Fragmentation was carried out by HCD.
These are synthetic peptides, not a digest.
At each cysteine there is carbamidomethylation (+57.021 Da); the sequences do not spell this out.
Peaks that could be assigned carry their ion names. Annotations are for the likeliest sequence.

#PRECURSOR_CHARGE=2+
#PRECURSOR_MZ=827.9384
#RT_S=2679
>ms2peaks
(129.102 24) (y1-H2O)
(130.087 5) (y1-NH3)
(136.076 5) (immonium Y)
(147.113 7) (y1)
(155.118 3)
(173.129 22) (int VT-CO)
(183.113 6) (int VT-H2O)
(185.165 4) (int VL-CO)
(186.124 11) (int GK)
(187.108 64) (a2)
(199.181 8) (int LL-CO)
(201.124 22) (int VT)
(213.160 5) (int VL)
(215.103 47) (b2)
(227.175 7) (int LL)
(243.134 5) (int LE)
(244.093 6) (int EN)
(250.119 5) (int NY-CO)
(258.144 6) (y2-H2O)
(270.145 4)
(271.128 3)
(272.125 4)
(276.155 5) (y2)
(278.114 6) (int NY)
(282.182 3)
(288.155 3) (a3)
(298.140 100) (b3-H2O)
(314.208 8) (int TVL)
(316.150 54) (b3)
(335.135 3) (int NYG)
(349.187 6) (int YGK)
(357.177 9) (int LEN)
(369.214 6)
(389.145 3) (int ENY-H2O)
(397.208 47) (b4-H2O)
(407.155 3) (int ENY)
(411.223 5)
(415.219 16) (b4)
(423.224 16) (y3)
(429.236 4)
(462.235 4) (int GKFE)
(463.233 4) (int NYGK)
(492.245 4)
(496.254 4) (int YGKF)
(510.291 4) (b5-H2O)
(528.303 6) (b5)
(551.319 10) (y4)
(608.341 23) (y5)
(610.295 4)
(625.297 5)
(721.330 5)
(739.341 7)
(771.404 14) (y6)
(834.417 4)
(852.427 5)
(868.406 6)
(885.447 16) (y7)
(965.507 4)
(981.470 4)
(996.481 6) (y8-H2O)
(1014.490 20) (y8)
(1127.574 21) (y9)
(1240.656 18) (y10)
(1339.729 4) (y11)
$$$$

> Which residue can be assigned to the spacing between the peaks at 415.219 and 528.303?
The spacing comes out at 113.084. That corresponds to leucine or isoleucine (L/I), residue mass 113.084.

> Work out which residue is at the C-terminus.
K, lysine.

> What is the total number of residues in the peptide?
The peptide has 14 residues.

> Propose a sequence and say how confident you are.
DVTVLLENYGKFEK
Confidence: 0.99

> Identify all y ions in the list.
y1, y2, y3, y4, y5, y6, y7, y8, y9, y10 and y11.

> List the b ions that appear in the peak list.
b2, b3, b4 and b5.

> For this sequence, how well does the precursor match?
The m/z calculates to 827.9380, so the error is +0.5 ppm.

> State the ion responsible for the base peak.
That's b3-H2O at m/z 298.140, in other words the first 3 residues (DVT), charge 1+ after loss of water.